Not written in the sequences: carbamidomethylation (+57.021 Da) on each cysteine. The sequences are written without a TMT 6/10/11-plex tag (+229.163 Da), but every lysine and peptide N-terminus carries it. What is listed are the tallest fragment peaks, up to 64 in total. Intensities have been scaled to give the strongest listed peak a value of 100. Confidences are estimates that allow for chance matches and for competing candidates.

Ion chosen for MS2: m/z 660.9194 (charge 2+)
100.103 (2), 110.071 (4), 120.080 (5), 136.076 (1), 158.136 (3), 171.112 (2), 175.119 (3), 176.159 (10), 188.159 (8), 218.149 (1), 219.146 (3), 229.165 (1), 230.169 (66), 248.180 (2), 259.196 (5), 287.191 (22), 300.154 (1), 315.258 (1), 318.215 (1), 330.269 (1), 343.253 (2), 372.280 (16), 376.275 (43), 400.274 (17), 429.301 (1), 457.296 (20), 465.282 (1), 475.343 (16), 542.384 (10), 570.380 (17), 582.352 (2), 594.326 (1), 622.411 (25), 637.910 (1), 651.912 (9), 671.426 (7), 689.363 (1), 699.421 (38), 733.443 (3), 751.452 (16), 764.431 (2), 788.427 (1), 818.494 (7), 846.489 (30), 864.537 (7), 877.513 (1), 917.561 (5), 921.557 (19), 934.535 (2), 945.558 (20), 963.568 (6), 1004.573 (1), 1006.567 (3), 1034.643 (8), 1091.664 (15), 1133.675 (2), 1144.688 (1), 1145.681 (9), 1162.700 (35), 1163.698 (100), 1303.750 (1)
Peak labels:
imm(F)	120.080
int(LG)	171.112
whole tag	230.169
a_1	259.196
b_1	287.191
int(GLE)	300.154
a_2	372.280
y_1	376.275
b_2	400.274
a_3	429.301
b_3	457.296
y_2	475.343
a_4	542.384
b_4	570.380
y_3	622.411
precursor-H2O(2+)	651.912
a_5	671.426
b_5	699.421
y_4-H2O	733.443
y_4	751.452
a_6	818.494
b_6	846.489
y_5	864.537
a_7	917.561
y_6	921.557
b_7	945.558
y_7	1034.643
Best match: GLGLEFVK
Probability: 85%
Alternative assignments: GIGLEFVK (15%)
Mods: only the fixed ones
Share of listed intensity explained: 65%
Observed mass: 1319.824 Da

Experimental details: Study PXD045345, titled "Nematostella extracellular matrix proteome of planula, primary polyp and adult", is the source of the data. Organism(s): Nematostella vectensis. Recorded for this sample: material: decellularized mesoglea (extracellular matrix). Digestion: trypsin. Mass spectrometer: Q Exactive.